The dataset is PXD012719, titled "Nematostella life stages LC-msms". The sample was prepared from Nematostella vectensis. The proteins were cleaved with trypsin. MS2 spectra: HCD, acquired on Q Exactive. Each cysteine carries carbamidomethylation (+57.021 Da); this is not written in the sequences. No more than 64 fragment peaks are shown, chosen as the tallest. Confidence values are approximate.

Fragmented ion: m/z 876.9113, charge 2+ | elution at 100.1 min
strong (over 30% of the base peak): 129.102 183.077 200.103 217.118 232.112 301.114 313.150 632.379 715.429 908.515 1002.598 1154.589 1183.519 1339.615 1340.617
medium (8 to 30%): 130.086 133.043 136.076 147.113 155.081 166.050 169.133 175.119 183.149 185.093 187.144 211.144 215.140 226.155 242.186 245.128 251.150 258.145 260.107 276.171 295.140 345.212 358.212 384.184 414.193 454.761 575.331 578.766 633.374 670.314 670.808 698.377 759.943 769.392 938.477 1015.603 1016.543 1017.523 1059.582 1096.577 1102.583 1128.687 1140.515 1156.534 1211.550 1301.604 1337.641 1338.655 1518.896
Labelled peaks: 175.119 y1; 1140.515 y11; 1211.550 y12; 1339.615 y13; 301.114 b3; 414.193 b4; 670.314 b7; 245.128 y2-NH3; 1340.617 y13 13C
Proposed peptide: [Carbamyl]-ADALQAGASQFETSASR [0.40] or something else [0.60]
Neutral mass: 1751.808 Da